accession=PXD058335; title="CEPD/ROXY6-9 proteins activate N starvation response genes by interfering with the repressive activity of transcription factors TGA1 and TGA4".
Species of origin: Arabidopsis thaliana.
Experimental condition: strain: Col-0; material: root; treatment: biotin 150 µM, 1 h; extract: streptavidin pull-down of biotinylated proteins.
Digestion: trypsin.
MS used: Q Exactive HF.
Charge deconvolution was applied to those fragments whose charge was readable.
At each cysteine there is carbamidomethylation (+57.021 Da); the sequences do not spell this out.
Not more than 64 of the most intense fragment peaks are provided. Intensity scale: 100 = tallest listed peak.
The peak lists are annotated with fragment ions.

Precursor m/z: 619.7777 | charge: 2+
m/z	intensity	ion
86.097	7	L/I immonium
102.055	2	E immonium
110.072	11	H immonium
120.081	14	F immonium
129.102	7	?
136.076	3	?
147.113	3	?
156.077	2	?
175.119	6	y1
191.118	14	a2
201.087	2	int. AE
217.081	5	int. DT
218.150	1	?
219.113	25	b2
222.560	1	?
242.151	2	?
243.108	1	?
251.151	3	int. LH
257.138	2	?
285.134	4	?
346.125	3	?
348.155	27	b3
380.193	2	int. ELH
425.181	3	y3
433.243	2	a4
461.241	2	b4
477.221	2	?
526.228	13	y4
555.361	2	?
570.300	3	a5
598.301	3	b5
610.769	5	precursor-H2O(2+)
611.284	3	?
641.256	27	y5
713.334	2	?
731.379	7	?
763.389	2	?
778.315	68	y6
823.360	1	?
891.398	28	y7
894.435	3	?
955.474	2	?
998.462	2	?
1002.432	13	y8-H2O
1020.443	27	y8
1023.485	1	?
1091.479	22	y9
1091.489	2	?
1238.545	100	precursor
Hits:
- FAELHDTSM[Dioxidation]R (prob. 90%)
Formula: C51H79N15O19S
Monoisotopic mass: 1237.5397 Da
Explained intensity: 88%
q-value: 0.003
Order not fixed by the main ion series: S8-M9